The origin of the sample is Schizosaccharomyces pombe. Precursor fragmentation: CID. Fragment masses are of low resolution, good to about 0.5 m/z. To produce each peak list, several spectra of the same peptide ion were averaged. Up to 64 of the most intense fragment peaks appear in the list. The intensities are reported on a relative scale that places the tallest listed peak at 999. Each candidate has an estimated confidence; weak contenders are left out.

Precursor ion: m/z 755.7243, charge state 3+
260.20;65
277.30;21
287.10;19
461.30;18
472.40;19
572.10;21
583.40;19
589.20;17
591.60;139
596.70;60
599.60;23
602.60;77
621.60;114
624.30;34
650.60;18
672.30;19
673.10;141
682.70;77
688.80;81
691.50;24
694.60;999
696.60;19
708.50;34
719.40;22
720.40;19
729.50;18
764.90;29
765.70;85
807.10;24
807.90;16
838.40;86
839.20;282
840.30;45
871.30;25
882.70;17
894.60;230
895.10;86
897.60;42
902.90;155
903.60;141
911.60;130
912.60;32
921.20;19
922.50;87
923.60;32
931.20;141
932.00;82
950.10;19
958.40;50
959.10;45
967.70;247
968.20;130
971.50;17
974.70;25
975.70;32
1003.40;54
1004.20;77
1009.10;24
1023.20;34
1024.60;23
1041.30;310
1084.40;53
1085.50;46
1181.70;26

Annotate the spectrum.
694.60 y18+++, 1041.30 y18++, 839.20 y15++, 967.70 y17++, 902.90 y16++, 673.10 y11++, 591.60 y10++ or b11++, 765.70 y14++, 260.20 y2, 1003.40 b18++, 1084.40 b10, 1085.50 b10 13C, 897.60 b16++, 708.50 y12++, 719.40 b6-NH3

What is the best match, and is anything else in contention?
ALFEQM[Oxidation]GGAYPELITRPDIK (firm)